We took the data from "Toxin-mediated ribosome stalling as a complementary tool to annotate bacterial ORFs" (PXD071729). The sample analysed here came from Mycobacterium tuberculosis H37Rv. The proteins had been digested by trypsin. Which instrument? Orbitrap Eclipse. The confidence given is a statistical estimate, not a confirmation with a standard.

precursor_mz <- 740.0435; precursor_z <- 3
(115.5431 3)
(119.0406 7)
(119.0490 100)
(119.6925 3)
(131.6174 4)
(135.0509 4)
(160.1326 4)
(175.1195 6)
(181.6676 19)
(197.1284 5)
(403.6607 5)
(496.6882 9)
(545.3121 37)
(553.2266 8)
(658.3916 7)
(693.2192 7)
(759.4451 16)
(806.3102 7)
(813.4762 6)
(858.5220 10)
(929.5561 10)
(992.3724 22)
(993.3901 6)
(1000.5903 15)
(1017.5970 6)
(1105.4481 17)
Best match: M[Oxidation]SDPDMIEGIIAAVTIPVMAK (about even); else MSDPDM[Oxidation]IEGIIAAVTIPVMAK (less likely)
Localization is not certain.
Measured neutral mass: 2217.109 Da
Marked peaks under the best match:
* 197.1284 = internal PV
* 545.3121 = y5
* 658.3916 = y6
* 693.2192 = b6
* 759.4451 = y7
* 806.3102 = b7
* 858.5220 = y8
* 929.5561 = y9
* 992.3724 = b9
* 1000.5903 = y10
* 1105.4481 = b10